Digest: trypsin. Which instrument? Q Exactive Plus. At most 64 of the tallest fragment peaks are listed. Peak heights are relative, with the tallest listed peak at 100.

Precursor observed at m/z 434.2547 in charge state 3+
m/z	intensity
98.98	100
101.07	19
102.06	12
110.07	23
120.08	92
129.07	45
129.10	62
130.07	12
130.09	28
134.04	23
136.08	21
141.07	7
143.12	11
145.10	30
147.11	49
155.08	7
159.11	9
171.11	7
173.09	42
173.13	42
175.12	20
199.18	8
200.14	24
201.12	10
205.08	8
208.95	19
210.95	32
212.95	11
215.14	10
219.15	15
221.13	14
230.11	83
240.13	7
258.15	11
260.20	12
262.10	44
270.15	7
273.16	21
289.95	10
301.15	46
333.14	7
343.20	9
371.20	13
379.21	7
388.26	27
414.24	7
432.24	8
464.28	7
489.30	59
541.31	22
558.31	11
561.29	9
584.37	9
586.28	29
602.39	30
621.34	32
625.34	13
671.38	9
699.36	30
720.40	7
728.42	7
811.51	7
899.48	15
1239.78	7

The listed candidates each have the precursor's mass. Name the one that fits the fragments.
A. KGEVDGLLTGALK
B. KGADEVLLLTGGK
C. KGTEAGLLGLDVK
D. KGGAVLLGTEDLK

A, peptide KGEVDGLLTGALK.

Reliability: 99%
Peak labels: internal TGA 230.11 | y1-H2O 129.10 | y5 489.30 | y1 147.11 | b7 699.36 | y6 602.39 | b6 586.28 | y1-NH3 130.09 | y4 388.26 | imm. E 102.06 | y2 260.20 | y11++ 558.31 | y6-H2O 584.37 | internal LTGA 343.20 | b4 414.24